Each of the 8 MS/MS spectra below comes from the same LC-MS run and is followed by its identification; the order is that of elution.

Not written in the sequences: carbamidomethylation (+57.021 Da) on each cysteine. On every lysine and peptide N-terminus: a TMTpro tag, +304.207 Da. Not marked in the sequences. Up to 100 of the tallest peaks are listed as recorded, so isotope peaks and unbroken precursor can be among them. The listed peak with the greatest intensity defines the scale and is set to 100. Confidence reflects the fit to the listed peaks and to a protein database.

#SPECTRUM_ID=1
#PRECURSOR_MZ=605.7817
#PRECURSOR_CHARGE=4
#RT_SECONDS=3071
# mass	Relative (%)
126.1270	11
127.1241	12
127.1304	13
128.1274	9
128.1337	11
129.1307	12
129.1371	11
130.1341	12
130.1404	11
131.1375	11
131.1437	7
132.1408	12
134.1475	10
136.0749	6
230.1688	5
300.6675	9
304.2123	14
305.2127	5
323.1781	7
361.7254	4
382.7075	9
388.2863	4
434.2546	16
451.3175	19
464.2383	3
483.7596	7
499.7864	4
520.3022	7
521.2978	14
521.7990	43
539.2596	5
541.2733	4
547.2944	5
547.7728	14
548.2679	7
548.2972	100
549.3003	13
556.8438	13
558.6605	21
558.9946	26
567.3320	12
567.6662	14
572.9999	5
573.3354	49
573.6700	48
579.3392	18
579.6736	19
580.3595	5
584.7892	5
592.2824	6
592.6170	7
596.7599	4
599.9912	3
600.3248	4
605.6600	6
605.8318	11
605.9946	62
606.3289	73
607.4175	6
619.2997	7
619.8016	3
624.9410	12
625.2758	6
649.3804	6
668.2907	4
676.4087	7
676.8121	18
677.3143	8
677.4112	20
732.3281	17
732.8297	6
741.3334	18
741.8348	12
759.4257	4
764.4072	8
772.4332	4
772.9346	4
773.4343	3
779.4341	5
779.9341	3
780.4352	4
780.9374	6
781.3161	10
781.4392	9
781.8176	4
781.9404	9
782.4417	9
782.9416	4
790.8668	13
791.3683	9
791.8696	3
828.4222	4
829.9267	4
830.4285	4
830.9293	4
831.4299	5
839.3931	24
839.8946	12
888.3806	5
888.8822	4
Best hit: ENPPVEDS[Phospho]SDEDDKR
Conf.: high
Close rivals: ENPPVEDSS[Phospho]DEDDKR (very low)
Stretches of unproven order: P4-D7, E11-D12, K14-R15
Peak annotations (best match):
548.2972 → b2
839.3931 → y12-H3PO4(2+)
676.8121 → y9-H3PO4(2+)
741.3334 → y10-H3PO4(2+)
434.2546 → b1
304.2123 → y2(2+)
790.8668 → y11-H3PO4(2+)
549.3003 → b2 iso1
127.1304 → reporter
839.8946 → y12-H3PO4(2+) iso1
127.1241 → reporter
741.8348 → y10-H3PO4(2+) iso1
624.9410 → y13(3+)
129.1307 → reporter
132.1408 → reporter
130.1341 → reporter
128.1337 → reporter
129.1371 → reporter
131.1375 → reporter
126.1270 → reporter
130.1404 → reporter
134.1475 → reporter
781.3161 → y10-H2O(2+)
128.1274 → reporter
791.3683 → y11-H3PO4(2+) iso1
677.3143 → y9-H3PO4(2+) iso1
520.3022 → a2
483.7596 → y5(2+)
619.2997 → y8-H3PO4(2+)
131.1437 → reporter
625.2758 → y13(3+) iso1
607.4175 → y2
305.2127 → whole tag
888.3806 → y12(2+)
584.7892 → y7(2+)
668.2907 → y8(2+)
781.8176 → y10-H2O(2+) iso1
361.7254 → y3(2+)
541.2733 → y6(2+)
888.8822 → y12(2+) iso1
791.8696 → y11-H3PO4(2+) iso2
619.8016 → y8-H3PO4(2+) iso1

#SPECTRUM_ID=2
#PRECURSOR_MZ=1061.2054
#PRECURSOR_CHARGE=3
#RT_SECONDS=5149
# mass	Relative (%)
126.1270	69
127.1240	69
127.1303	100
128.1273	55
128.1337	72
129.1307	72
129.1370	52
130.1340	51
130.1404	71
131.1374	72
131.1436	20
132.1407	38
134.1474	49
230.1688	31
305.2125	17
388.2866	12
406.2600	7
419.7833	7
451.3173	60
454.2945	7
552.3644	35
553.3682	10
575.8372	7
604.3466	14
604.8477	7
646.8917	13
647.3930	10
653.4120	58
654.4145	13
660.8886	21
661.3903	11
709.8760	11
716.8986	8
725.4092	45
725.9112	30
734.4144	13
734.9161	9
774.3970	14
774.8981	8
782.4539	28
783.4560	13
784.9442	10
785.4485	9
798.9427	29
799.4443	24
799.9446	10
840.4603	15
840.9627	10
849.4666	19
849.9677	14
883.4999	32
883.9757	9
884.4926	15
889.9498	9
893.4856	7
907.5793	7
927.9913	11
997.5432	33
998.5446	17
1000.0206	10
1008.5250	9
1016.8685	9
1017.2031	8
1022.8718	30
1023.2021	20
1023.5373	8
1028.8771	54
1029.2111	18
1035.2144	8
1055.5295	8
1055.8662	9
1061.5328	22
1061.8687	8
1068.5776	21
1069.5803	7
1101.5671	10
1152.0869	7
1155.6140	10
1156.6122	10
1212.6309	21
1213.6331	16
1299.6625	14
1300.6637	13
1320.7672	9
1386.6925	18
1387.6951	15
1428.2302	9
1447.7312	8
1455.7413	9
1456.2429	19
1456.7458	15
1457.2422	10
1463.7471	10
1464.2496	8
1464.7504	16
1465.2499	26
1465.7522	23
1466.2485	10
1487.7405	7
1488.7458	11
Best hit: TKS[Phospho]ENGLEFTSSGSANTETTK
Conf.: very high
Stretches of unproven order: S3-L7
Peak annotations:
127.1303 → reporter
129.1307 → reporter
128.1337 → reporter
131.1374 → reporter
130.1404 → reporter
126.1270 → reporter
127.1240 → reporter
451.3173 → y1
653.4120 → y3
128.1273 → reporter
129.1370 → reporter
130.1340 → reporter
134.1474 → reporter
725.4092 → b8-H3PO4(2+)
132.1407 → reporter
552.3644 → y2
997.5432 → y6
883.4999 → y5
725.9112 → b8-H3PO4(2+) iso1
798.9427 → b9-H3PO4(2+)
782.4539 → y4
799.4443 → b9-H3PO4(2+) iso1
660.8886 → b7-H3PO4(2+)
1212.6309 → y9
1068.5776 → y7
131.1436 → reporter
849.4666 → b10-H3PO4(2+)
1386.6925 → y11
998.5446 → y6 iso1
305.2125 → whole tag
1213.6331 → y9 iso1
1387.6951 → y11 iso1
849.9677 → b10-H3PO4(2+) iso1
604.3466 → b6-H3PO4(2+)
774.3970 → b8(2+)
1299.6625 → y10
654.4145 → y3 iso1
1300.6637 → y10 iso1
783.4560 → y4 iso1
661.3903 → b7-H3PO4(2+) iso1
709.8760 → b7(2+)
1488.7458 → y12 iso1
553.3682 → y2 iso1
1156.6122 → y8 iso1
1155.6140 → y8
799.9446 → b9-H3PO4(2+) iso2
1055.8662 → precursor-NH3(3+) iso1
1320.7672 → b7-H3PO4
1008.5250 → b14-H3PO4(2+)
774.8981 → b8(2+) iso1
1055.5295 → precursor-NH3(3+)
419.7833 → b2(2+)
907.5793 → b3-H3PO4
1069.5803 → y7 iso1
1487.7405 → y12
406.2600 → b1
454.2945 → b3-H3PO4(2+)
575.8372 → b5-H3PO4(2+)
604.8477 → b6-H3PO4(2+) iso1

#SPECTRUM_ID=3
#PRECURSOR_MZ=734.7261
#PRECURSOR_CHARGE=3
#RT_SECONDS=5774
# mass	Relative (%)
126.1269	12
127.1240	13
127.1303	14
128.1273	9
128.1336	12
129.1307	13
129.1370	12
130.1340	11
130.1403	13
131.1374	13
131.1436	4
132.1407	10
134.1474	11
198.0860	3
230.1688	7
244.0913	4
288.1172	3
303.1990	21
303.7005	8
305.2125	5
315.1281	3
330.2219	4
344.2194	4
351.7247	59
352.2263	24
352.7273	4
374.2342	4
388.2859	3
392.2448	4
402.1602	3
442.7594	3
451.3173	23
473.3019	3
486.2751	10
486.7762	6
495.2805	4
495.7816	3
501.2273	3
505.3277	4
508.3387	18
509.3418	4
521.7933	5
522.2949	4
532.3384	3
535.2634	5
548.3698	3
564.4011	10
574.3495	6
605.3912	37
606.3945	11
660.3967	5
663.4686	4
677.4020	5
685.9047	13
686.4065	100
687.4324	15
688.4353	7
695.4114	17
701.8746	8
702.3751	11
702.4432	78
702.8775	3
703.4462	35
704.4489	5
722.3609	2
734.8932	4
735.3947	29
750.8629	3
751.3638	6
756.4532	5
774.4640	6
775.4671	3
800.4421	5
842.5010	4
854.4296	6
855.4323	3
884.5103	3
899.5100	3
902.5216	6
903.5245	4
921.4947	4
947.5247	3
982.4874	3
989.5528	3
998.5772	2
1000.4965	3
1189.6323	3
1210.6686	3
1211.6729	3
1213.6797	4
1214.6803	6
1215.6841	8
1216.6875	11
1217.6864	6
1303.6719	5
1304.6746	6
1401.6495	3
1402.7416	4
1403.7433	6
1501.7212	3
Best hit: SIS[Phospho]LSQSAENVPPGK
Conf.: very high
Stretches of unproven order: S3-Q6, S7-N10
Peak annotations:
702.4432 → y4
351.7247 → y4(2+)
605.3912 → y3
703.4462 → y4 iso1
352.2263 → y4(2+) iso1
451.3173 → y1
303.1990 → y3(2+)
508.3387 → y2
687.4324 → b4-H3PO4
127.1303 → reporter
129.1307 → reporter
130.1403 → reporter
131.1374 → reporter
127.1240 → reporter
128.1336 → reporter
126.1269 → reporter
129.1370 → reporter
130.1340 → reporter
606.3945 → y3 iso1
134.1474 → reporter
132.1407 → reporter
128.1273 → reporter
303.7005 → y3(2+) iso1
688.4353 → b4-H3PO4 iso1
902.5216 → b6-H3PO4
1304.6746 → b10-H3PO4 iso1
574.3495 → b3-H3PO4
854.4296 → b5-H2O
774.4640 → b5-H3PO4
1303.6719 → b10-H3PO4
305.2125 → whole tag
704.4489 → y4 iso2
509.3418 → y2 iso1
131.1436 → reporter
244.0913 → int. EN
505.3277 → b2
392.2448 → b1
352.7273 → y4(2+) iso2
903.5245 → b6-H3PO4 iso1
1402.7416 → b11-H3PO4
1189.6323 → b9-H3PO4
989.5528 → b7-H3PO4
775.4671 → b5-H3PO4 iso1
982.4874 → b6-H2O
402.1602 → int. SAEN
1000.4965 → b6
288.1172 → int. SAE
855.4323 → b5-H2O iso1
1401.6495 → b10
315.1281 → int. AEN

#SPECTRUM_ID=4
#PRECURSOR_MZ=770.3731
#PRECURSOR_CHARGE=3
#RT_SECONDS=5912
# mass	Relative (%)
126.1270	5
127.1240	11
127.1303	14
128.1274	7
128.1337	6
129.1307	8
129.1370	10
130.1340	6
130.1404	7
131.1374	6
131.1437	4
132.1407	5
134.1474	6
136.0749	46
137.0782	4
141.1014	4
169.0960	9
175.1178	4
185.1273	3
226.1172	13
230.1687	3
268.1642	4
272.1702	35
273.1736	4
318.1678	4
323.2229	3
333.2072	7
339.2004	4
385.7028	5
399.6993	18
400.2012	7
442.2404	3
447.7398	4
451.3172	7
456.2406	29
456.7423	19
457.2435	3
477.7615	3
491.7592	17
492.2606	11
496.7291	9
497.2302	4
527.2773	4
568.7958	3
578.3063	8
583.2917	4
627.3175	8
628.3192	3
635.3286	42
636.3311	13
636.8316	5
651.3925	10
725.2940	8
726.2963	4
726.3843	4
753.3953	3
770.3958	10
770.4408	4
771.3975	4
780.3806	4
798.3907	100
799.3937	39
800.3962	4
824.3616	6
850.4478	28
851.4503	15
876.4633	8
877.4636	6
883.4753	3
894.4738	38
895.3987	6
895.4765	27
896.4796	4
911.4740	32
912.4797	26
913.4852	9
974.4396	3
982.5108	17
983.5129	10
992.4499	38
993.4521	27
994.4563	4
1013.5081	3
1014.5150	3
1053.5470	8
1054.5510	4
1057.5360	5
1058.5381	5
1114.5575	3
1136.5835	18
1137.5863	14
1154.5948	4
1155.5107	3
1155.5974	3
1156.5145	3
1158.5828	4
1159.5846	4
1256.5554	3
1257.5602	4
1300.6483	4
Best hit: GSEGYLAATYPAVGQTS[Phospho]PR
Conf.: very high
Stretches of unproven order: S2-E3, G14-S17
Peak annotations:
798.3907 → b5
136.0749 → imm Y
635.3286 → b4
799.3937 → b5 iso1
894.4738 → y9-H3PO4
992.4499 → y9
272.1702 → y2
911.4740 → b6
895.4765 → y9-H3PO4 iso1
993.4521 → y9 iso1
912.4797 → b6 iso1
1136.5835 → b9-H2O
982.5108 → b7
1137.5863 → b9-H2O iso1
127.1303 → reporter
636.3311 → b4 iso1
127.1240 → reporter
129.1370 → reporter
983.5129 → b7 iso1
770.3958 → a5
913.4852 → b6 iso2
169.0960 → int. PA
496.7291 → y9(2+)
578.3063 → b3
1053.5470 → b8
725.2940 → y6
627.3175 → y6-H3PO4
129.1307 → reporter
130.1404 → reporter
128.1274 → reporter
131.1374 → reporter
134.1474 → reporter
130.1340 → reporter
128.1337 → reporter
895.3987 → y8
824.3616 → y7
1057.5360 → y10-H3PO4
126.1270 → reporter
132.1407 → reporter
1058.5381 → y10-H3PO4 iso1
800.3962 → b5 iso2
896.4796 → y9-H3PO4 iso2
141.1014 → int. PA-CO
1154.5948 → b9
175.1178 → y1
780.3806 → b5-H2O
726.3843 → y7-H3PO4
447.7398 → y9-H3PO4(2+)
994.4563 → y9 iso2
268.1642 → int. PAV
726.2963 → y6 iso1
1300.6483 → y13-H3PO4
1054.5510 → b8 iso1
137.0782 → imm Y iso1
497.2302 → y9(2+) iso1
1159.5846 → y11-H3PO4 iso1
1257.5602 → y11 iso1
273.1736 → y2 iso1
1158.5828 → y11-H3PO4
771.3975 → a5 iso1
131.1437 → reporter
185.1273 → int. LA
1155.5974 → b9 iso1
628.3192 → y6-H3PO4 iso1
1156.5145 → y10 iso1
442.2404 → y4-H3PO4
1155.5107 → y10
974.4396 → y18(2+)
883.4753 → a6
1256.5554 → y11

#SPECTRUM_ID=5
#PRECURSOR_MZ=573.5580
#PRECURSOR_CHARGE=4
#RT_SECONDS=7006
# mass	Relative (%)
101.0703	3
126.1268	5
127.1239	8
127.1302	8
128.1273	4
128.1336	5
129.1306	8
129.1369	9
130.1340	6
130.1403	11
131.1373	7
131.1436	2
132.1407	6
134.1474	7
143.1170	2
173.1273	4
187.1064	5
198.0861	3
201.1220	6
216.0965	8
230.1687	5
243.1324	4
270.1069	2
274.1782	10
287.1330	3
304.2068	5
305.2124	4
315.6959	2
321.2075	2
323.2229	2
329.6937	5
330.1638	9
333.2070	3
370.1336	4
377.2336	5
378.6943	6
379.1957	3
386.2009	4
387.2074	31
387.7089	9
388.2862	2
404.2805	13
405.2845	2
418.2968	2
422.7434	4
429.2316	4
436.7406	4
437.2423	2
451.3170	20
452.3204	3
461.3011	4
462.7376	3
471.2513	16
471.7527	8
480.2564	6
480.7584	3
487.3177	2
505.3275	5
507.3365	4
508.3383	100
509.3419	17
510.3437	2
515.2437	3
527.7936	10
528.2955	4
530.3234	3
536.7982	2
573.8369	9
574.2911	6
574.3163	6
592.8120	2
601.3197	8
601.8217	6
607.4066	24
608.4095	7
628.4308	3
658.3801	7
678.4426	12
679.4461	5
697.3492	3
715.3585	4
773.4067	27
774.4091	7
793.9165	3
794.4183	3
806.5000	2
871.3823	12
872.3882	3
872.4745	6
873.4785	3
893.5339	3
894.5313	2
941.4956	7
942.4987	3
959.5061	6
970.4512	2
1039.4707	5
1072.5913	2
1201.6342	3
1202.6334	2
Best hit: VGS[Phospho]QDVSLEVSQAVGK
Conf.: very high
Stretches of unproven order: S3-D5, S7-V10
Peak annotations:
508.3383 → y2
773.4067 → b5-H3PO4
607.4066 → y3
451.3170 → y1
509.3419 → y2 iso1
404.2805 → b1
678.4426 → y4
871.3823 → b5
130.1403 → reporter
330.1638 → int. SLE
129.1369 → reporter
127.1239 → reporter
129.1306 → reporter
216.0965 → int. SQ
127.1302 → reporter
774.4091 → b5-H3PO4 iso1
134.1474 → reporter
608.4095 → y3 iso1
658.3801 → b4-H3PO4
131.1373 → reporter
872.4745 → b6-H3PO4
201.1220 → int. SL
130.1340 → reporter
959.5061 → b7-H3PO4
132.1407 → reporter
1039.4707 → b7-H2O
304.2068 → y3(2+)
679.4461 → y4 iso1
128.1336 → reporter
126.1268 → reporter
187.1064 → int. VS
305.2124 → whole tag
429.2316 → int. VSLE
461.3011 → b2
128.1273 → reporter
243.1324 → int. LE
173.1273 → int. SL-CO
386.2009 → int. VSQA
873.4785 → b6-H3PO4 iso1
893.5339 → y6
287.1330 → int. SQA
530.3234 → b3-H3PO4
101.0703 → imm Q
452.3204 → y1 iso1
872.3882 → b5 iso1
1201.6342 → b9-H3PO4
198.0861 → int. SQ-H2O
806.5000 → y5
405.2845 → b1 iso1
970.4512 → b6
1072.5913 → b8-H3PO4
894.5313 → y6 iso1
1202.6334 → b9-H3PO4 iso1
131.1436 → reporter
510.3437 → y2 iso2

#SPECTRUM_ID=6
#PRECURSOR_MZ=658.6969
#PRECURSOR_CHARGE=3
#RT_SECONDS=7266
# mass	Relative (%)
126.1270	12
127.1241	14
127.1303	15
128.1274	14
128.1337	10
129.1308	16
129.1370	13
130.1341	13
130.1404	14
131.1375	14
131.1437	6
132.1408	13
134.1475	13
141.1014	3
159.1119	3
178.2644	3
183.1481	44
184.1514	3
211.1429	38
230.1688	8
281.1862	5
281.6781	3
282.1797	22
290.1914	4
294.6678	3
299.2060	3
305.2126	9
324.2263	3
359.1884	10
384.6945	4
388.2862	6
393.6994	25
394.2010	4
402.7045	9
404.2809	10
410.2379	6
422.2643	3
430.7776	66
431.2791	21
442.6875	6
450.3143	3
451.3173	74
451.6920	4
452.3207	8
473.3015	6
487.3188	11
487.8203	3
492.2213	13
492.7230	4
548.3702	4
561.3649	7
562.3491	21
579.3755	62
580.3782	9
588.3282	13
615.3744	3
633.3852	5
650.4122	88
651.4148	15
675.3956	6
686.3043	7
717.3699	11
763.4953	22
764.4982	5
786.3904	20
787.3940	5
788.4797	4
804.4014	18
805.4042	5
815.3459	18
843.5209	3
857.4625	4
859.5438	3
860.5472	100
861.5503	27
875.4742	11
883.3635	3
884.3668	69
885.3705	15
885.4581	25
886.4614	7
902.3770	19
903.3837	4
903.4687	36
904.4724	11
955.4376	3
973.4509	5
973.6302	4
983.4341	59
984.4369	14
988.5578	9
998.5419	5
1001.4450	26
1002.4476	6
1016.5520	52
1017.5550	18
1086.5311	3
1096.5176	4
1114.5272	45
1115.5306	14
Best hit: VS[Phospho]DESVLPLAQK
Conf.: very high
Stretches of unproven order: S2-D3
Peak annotations:
860.5472 → y5
650.4122 → y3
451.3173 → y1
884.3668 → b5-H2O
430.7776 → y5(2+)
579.3755 → y2
983.4341 → b6-H2O
1016.5520 → b7-H3PO4
1114.5272 → b7
183.1481 → int. LP-CO
211.1429 → int. LP
903.4687 → b6-H3PO4
861.5503 → y5 iso1
1001.4450 → b6
763.4953 → y4
282.1797 → int. PLA
562.3491 → y2-NH3
431.2791 → y5(2+) iso1
902.3770 → b5
804.4014 → b5-H3PO4
815.3459 → b4
1017.5550 → b7-H3PO4 iso1
129.1308 → reporter
651.4148 → y3 iso1
127.1303 → reporter
885.3705 → b5-H2O iso1
128.1274 → reporter
131.1375 → reporter
127.1241 → reporter
1115.5306 → b7 iso1
984.4369 → b6-H2O iso1
130.1404 → reporter
588.3282 → b3-H3PO4
129.1370 → reporter
134.1475 → reporter
132.1408 → reporter
130.1341 → reporter
126.1270 → reporter
717.3699 → b4-H3PO4
904.4724 → b6-H3PO4 iso1
487.3188 → y6(2+)
128.1337 → reporter
404.2809 → b1
305.2126 → whole tag
580.3782 → y2 iso1
452.3207 → y1 iso1
561.3649 → y2-H2O
686.3043 → b3
410.2379 → int. PLAQ
1002.4476 → b6 iso1
473.3015 → b2-H3PO4
131.1437 → reporter
973.4509 → a6
764.4982 → y4 iso1
633.3852 → y3-NH3
805.4042 → b5-H3PO4 iso1
1096.5176 → b7-H2O
290.1914 → y2(2+)
973.6302 → y6
903.3837 → b5 iso1
487.8203 → y6(2+) iso1
281.6781 → y2-NH3(2+)
1086.5311 → a7
422.2643 → y5-NH3(2+)
843.5209 → y5-NH3
184.1514 → int. LP-CO iso1
324.2263 → int. LPL

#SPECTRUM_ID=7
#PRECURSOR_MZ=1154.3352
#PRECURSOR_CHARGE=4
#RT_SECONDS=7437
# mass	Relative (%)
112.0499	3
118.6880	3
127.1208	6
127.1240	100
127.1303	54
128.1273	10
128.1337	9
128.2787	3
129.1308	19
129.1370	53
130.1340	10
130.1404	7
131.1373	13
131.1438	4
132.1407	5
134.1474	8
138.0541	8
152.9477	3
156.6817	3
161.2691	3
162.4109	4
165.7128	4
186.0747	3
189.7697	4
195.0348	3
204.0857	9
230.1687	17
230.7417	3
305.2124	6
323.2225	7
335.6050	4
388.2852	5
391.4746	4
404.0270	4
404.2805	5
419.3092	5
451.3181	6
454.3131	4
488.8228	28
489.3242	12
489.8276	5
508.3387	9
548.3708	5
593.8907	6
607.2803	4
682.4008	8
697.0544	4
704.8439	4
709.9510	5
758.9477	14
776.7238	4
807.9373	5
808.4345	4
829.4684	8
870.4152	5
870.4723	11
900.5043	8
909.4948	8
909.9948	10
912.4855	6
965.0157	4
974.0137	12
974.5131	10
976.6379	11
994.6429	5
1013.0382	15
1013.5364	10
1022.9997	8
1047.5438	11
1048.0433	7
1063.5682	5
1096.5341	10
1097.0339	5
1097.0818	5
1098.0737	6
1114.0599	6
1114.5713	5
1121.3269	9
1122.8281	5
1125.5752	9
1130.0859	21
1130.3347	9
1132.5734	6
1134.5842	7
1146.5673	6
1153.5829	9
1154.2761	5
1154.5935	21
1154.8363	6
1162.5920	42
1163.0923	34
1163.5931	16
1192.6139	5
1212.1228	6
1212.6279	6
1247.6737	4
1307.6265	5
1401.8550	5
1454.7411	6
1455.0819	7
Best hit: VKAS[Phospho]PITNDGEDEFVPSDGLDKDEYAFSSGK
Conf.: very high
Stretches of unproven order: K2-A3, S4-D9, G10-E13, S17-D18, G19-D21
Peak annotations:
127.1240 → reporter
127.1303 → reporter
129.1370 → reporter
1162.5920 → y16(2+)
1163.0923 → y16(2+) iso1
488.8228 → b4-H3PO4(2+)
129.1308 → reporter
1163.5931 → y16(2+) iso2
1013.0382 → y13(2+)
758.9477 → b9-H3PO4(2+)
131.1373 → reporter
489.3242 → b4-H3PO4(2+) iso1
974.0137 → b13-H3PO4(2+)
870.4723 → y10(2+)
1047.5438 → b14-H3PO4(2+)
976.6379 → b4-H3PO4
1096.5341 → b14(2+)
974.5131 → b13-H3PO4(2+) iso1
130.1340 → reporter
128.1273 → reporter
909.9948 → b12-H3PO4(2+) iso1
1013.5364 → y13(2+) iso1
508.3387 → y2
128.1337 → reporter
909.4948 → b12-H3PO4(2+)
1022.9997 → b13(2+)
900.5043 → y6
682.4008 → y4
134.1474 → reporter
829.4684 → y5
130.1404 → reporter
1048.0433 → b14-H3PO4(2+) iso1
1114.0599 → y15(2+)
593.8907 → b6-H3PO4(2+)
127.1208 → reporter
1212.1228 → y17(2+)
1212.6279 → y17(2+) iso1
305.2124 → whole tag
451.3181 → y1
1401.8550 → b8-H3PO4
404.2805 → b1
1114.5713 → y15(2+) iso1
1307.6265 → y9
807.9373 → b9(2+)
489.8276 → b4-H3PO4(2+) iso2
1097.0339 → b14(2+) iso1
1192.6139 → y8
1063.5682 → y7
132.1407 → reporter
1097.0818 → b15-H3PO4(2+)
808.4345 → b9(2+) iso1
454.3131 → b3(2+)
131.1438 → reporter

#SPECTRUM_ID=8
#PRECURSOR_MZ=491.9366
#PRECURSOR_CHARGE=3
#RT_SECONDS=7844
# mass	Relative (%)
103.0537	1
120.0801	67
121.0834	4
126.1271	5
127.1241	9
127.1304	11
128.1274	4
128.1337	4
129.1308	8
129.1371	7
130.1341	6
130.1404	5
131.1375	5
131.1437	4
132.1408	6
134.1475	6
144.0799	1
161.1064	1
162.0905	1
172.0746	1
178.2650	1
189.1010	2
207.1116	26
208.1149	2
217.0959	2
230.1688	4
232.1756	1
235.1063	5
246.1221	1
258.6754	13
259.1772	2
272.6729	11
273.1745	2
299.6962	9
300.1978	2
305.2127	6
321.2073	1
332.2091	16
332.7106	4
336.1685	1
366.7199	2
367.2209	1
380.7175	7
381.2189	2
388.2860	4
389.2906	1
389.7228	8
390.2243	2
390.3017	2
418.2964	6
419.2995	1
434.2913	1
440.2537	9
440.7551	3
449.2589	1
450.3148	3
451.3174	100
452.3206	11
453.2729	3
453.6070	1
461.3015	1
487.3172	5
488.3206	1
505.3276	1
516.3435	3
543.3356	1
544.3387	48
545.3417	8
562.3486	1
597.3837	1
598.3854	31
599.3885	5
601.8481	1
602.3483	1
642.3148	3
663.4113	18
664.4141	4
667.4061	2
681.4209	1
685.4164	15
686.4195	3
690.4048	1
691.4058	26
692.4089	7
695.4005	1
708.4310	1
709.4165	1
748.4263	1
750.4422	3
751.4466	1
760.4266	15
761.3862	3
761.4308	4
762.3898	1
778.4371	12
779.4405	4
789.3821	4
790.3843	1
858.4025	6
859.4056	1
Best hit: LS[Phospho]GFSFK
Conf.: very high
Stretches of unproven order: S2-G3
Peak annotations:
451.3174 → y1
120.0801 → imm F
544.3387 → b3-H3PO4
598.3854 → y2
207.1116 → int. FS-CO
691.4058 → b4-H3PO4
685.4164 → y3
778.4371 → b5-H3PO4
127.1304 → reporter
452.3206 → y1 iso1
127.1241 → reporter
299.6962 → y2(2+)
129.1308 → reporter
545.3417 → b3-H3PO4 iso1
692.4089 → b4-H3PO4 iso1
129.1371 → reporter
305.2127 → whole tag
130.1341 → reporter
418.2964 → b1
858.4025 → b5-H2O
132.1408 → reporter
134.1475 → reporter
599.3885 → y2 iso1
131.1375 → reporter
126.1271 → reporter
487.3172 → b2-H3PO4
130.1404 → reporter
235.1063 → int. FS
128.1274 → reporter
128.1337 → reporter
121.0834 → imm F iso1
789.3821 → b4
131.1437 → reporter
779.4405 → b5-H3PO4 iso1
686.4195 → y3 iso1
761.3862 → a4
642.3148 → b3
208.1149 → int. FS-CO iso1
667.4061 → y3-H2O
390.3017 → a1
217.0959 → int. FS-H2O
300.1978 → y2(2+) iso1
859.4056 → b5-H2O iso1
790.3843 → b4 iso1
488.3206 → b2-H3PO4 iso1
762.3898 → a4 iso1
419.2995 → b1 iso1
434.2913 → y1-NH3

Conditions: Sample conditions: fraction: 1. The proteins had been digested by trypsin. The fragments were produced by HCD.